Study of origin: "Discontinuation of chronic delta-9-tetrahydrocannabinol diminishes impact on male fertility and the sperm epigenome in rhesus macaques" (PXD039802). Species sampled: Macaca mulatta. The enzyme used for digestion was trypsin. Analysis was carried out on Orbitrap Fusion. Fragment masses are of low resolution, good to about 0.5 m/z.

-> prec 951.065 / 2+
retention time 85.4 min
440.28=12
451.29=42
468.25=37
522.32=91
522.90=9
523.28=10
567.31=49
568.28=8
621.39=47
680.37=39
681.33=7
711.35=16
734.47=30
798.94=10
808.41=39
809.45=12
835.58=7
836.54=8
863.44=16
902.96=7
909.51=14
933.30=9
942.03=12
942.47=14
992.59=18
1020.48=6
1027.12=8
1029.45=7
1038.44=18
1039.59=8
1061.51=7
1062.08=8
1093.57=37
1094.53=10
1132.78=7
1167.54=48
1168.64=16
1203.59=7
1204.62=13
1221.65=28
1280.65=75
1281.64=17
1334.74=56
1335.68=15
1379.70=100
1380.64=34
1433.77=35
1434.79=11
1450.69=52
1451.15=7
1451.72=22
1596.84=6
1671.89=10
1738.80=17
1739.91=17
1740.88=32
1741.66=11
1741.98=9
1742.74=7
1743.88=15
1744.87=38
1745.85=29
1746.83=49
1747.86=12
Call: (tmtpro)-YVLQTEELVAK(tmtpro)
Assignment confidence: secure, 99%
Modifications: a TMTpro tag on the N-terminus and a TMTpro tag on K11; Chemical formula: C75[13C]14H147N15[15N]4O25; Calculated monoisotopic mass: 1900.1167 Da; Share of listed intensity explained: 72%; Precursor neutral mass: 1900.115 Da; Peptide ends: one end was not made by the enzyme; Order not shown by the fragments: none
Ion assignments:
ion	m/z
a1	440.28
y1	451.29
b1	468.25
y2	522.32
b2	567.31
b2 M+1	568.28
y3	621.39
b3	680.37
b3 M+1	681.33
y4	734.47
b4	808.41
b4 M+1	809.45
y5	863.44
b5	909.51
parent-H2O++	942.03
y6	992.59
b6-H2O	1020.48
b6	1038.44
b6 M+1	1039.59
y7	1093.57
y7 M+1	1094.53
b7	1167.54
b7 M+1	1168.64
y8-H2O	1203.59
y8-NH3	1204.62
y8	1221.65
b8	1280.65
b8 M+1	1281.64
y9	1334.74
y9 M+1	1335.68
b9	1379.70
b9 M+1	1380.64
y10	1433.77
y10 M+1	1434.79
b10	1450.69